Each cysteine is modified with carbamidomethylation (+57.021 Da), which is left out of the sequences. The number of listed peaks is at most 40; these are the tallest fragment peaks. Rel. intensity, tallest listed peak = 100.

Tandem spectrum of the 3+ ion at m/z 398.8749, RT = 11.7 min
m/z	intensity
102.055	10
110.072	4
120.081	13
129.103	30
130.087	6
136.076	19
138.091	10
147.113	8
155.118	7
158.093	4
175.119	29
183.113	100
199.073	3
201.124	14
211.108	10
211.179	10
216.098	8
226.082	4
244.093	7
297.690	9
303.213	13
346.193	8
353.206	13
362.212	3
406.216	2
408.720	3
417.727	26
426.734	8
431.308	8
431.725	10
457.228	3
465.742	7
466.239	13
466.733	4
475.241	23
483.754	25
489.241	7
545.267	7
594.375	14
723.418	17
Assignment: EVNEEYKKR (confident)
Molecular formula: C51H83N15O18; Mass error: -1.0 ppm; Cleavages seen: 7 of 8; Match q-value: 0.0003; From protein: Aminotransferase (aspB, Q18BK6); Location: 289-297; Taxon: Clostridioides difficile; Order not shown by the fragments: E1-V2
Peak assignments: 175.119: y1; 303.213: y2; 431.308: y3; 594.375: y4; 297.690: y4^2; 723.418: y5; 362.212: y5^2; 426.734: y6^2; 483.754: y7^2; 158.093: y1-NH3; 353.206: y5-H2O^2; 417.727: y6-H2O^2; 475.241: y7-NH3^2; 211.108: b2-H2O; 102.055: a1; 201.124: a2; 216.098: internal NE-CO; 226.082: internal NE-H2O; 244.093: internal NE; 136.076: immonium Y

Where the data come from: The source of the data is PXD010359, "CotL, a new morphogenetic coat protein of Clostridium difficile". The sample under study is from Clostridioides difficile 630. The sample: strain: 630; material: spores; extract: total spore proteins, urea 8 M. The enzyme used for digestion was trypsin. Measured on Q Exactive HF (HCD).